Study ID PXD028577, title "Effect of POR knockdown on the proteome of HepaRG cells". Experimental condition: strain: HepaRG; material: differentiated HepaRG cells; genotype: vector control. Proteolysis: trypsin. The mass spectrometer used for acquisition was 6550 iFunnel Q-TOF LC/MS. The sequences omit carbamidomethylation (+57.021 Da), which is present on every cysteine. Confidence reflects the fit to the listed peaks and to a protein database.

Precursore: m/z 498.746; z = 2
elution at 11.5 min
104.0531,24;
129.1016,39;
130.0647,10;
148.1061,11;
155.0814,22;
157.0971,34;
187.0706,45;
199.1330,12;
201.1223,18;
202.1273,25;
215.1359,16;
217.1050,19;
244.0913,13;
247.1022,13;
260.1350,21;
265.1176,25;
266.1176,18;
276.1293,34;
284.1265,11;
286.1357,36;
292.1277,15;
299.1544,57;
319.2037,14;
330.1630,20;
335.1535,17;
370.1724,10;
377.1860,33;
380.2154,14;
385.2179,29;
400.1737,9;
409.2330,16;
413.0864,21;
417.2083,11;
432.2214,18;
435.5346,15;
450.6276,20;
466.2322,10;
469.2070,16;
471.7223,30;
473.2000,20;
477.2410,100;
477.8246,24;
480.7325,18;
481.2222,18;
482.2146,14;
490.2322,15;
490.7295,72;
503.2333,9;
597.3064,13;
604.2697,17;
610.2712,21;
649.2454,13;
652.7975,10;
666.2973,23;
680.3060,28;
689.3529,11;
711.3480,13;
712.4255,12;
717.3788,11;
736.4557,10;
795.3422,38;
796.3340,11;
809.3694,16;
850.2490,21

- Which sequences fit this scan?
  [+43.0058]-IENHEGVR (fairly high)

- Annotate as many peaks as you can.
  y5 (597.3064), y5++ (299.1544), y6 (711.3480), b1 (157.0971), b2 (286.1357), b3 (400.1737), b5 (666.2973), b5-NH3 (649.2454), a1 (129.1016), parent-NH3++ (490.2322)

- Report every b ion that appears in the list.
  b1, b2, b3 and b5.

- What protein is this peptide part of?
  Pyruvate kinase PKM (PKM, P14618), residues 271 to 278.

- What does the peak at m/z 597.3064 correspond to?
  mz=597.3064; ion=y5; description=the last 5 residues (HEGVR), charge 1+